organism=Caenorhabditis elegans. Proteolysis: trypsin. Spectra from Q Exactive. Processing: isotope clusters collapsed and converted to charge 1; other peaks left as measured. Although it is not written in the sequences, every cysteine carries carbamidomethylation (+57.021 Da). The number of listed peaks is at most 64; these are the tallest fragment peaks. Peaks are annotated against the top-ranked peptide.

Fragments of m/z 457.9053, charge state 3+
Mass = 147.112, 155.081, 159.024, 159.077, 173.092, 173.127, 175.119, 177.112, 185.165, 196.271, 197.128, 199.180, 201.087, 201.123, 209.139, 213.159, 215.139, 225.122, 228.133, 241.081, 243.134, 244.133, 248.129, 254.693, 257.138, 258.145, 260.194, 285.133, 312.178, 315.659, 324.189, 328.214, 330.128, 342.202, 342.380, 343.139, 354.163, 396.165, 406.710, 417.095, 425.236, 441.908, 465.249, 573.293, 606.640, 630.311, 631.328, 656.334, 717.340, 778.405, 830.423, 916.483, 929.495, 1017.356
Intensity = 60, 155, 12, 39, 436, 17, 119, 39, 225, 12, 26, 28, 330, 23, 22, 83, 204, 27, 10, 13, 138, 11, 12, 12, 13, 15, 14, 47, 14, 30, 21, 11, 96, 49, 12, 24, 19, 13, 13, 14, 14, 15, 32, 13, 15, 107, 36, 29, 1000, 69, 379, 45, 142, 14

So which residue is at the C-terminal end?
R (arginine).

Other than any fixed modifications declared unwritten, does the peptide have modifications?
No modification to report.

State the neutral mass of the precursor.
The neutral mass is 1370.694 Da, from (m/z − 1.00728) × 3.

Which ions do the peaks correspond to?
173.092  a2
173.127  int. IS-CO
175.119  y1
185.165  int. IV-CO
201.087  b2
201.123  int. IS
213.159  int. IV
215.139  int. EI-CO
225.122  int. EI-H2O
243.134  int. EI
257.138  int. FH-CO
258.145  int. ISG
285.133  int. FH
312.178  y2
315.659  y5++
324.189  int. EIV-H2O
330.128  b3
342.202  int. EIV
406.710  y7-H2O++
465.249  y8++
573.293  y4
630.311  y5
717.340  y6
830.423  y7
929.495  y8

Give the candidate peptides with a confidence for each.
AEEIVISGNFHR
Reliability: 99%

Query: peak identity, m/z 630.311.
The m/z 630.311 peak is y5, meaning the last 5 residues (GNFHR), charge 1+.

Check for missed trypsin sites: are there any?
Missed cleavages: none.